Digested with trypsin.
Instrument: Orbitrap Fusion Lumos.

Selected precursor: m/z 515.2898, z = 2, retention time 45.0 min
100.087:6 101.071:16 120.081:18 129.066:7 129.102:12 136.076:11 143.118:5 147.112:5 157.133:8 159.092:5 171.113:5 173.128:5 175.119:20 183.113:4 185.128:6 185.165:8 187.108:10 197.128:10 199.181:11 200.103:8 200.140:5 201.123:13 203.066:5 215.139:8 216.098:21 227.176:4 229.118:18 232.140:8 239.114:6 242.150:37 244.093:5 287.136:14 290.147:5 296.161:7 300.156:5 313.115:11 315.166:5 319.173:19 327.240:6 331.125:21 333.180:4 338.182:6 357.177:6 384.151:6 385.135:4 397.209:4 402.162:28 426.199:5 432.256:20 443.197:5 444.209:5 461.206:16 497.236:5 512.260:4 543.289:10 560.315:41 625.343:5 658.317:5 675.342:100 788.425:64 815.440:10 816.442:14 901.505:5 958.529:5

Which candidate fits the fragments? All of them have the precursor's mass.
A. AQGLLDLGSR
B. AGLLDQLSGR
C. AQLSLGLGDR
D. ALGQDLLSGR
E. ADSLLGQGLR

B

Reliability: 0.99
Peak annotations:
- y1 +R, 175.119
- y2 +G, 232.140
- y3 +S, 319.173
- y4 +L, 432.256
- y5 +Q, 560.315
- y6 +D, 675.342
- y7 +L, 788.425
- y8 +L, 901.505
- y9 +G, 958.529
- b2 +AG, 129.066
- b3 +L, 242.150
- y5-NH3, 543.289
- y6-NH3, 658.317
- a2, 101.071
- GL-CO internal, 143.118
- GL internal, 171.113
- LS-CO internal, 173.128
- LS-H2O internal, 183.113
- LL-CO internal, 199.181
- LS internal, 201.123
- DQ-CO internal, 216.098
- LL internal, 227.176
- LD internal, 229.118
- DQ internal, 244.093
- LDQ internal, 357.177
- DQLS internal, 444.209